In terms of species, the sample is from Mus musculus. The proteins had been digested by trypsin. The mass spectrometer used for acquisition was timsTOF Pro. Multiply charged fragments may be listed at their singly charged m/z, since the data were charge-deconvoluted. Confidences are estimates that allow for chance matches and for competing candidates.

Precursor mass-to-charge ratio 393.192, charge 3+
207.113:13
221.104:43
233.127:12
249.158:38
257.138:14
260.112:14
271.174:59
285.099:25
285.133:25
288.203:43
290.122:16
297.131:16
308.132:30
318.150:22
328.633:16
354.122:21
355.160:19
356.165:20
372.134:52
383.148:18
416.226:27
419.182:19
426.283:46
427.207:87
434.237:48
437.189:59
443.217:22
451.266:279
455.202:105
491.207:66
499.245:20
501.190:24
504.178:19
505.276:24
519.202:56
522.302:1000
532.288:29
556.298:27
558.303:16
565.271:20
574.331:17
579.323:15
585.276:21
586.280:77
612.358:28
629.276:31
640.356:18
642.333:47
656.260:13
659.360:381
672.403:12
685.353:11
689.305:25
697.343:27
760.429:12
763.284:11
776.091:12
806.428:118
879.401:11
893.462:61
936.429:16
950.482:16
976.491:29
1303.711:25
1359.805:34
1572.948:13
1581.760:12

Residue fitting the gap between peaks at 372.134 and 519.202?
The two peaks differ by 147.068; this matches phenylalanine (F), residue mass 147.068.

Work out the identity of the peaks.
y4 (522.302), y5 (659.360), y3 (451.266), y6 (806.428), b4-CH4SO (455.202), a4 (491.207), y7 (893.462), y2-NH3 (271.174), b4 (519.202), b3 (372.134), y3-NH3 (434.237), y5-NH3 (642.333), b2-CH4SO (221.104), y2 (288.203), b3-CH4SO (308.132), b2 (285.099), internal-FH (285.133), y4-NH3 (505.276), b4-H2O (501.190), b3-H2O (354.122), b5 2+ (328.633), internal-FH-CO (257.138), b5 (656.260)

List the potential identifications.
  HM[Oxidation]SFHAYIR [firm]